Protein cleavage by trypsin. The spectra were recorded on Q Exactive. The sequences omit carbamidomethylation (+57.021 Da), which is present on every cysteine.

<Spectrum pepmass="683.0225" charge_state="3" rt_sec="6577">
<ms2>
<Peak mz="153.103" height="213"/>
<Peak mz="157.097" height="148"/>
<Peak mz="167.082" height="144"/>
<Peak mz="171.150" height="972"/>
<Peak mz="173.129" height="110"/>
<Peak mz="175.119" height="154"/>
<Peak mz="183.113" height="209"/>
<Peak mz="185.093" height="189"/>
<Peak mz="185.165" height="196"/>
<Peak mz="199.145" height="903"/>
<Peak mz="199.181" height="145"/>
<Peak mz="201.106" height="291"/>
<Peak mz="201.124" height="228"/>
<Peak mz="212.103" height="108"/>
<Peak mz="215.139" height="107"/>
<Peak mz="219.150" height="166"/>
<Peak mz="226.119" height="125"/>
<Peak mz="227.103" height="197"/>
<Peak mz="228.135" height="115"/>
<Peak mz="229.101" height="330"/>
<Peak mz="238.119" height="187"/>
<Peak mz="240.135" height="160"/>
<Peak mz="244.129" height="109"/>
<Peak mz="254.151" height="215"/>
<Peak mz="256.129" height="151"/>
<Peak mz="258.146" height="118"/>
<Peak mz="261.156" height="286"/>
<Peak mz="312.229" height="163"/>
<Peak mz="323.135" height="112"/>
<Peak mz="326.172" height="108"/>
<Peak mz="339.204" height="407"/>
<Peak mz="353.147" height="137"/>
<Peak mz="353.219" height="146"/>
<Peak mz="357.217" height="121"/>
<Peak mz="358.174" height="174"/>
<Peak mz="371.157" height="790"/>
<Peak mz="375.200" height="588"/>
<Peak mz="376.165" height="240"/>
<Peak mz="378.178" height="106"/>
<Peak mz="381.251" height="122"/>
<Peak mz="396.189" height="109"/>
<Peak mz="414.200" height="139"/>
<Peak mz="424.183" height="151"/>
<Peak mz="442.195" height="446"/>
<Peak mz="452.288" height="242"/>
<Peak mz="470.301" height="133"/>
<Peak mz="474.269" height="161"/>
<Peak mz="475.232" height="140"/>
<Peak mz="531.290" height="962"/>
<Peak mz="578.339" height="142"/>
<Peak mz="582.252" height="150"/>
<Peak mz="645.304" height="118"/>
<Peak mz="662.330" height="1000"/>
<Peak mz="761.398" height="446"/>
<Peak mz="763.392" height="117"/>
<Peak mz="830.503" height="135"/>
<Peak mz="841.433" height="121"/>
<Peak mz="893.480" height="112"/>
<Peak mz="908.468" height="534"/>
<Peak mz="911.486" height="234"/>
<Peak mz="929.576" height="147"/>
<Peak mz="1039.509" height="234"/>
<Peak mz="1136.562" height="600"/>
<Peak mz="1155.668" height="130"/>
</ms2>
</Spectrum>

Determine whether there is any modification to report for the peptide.
The answer is no.

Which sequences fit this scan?
VVISAPSADAPMFVMGVNNK (99%)

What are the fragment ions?
y6 662.33; a2 171.15; y5 531.29; b2 199.15; internal PSAD 371.16; y10 1136.56; y3 375.20; y8 908.47; internal PSADA 442.20; y7 761.40; internal PM 229.10; internal PM-CO 201.11; y2 261.16; b5-H2O 452.29; y9 1039.51; b10 911.49; internal IS 201.12; internal IS-H2O 183.11; internal PS 185.09; internal SAP-H2O 238.12; y3-NH3 358.17; b3 312.23; y4 474.27; internal SAP 256.13; internal GV 157.10; internal PS-H2O 167.08; b5 470.30; b4-H2O 381.25; y6-NH3 645.30; b10-H2O 893.48; internal IS-CO 173.13; y2-NH3 244.13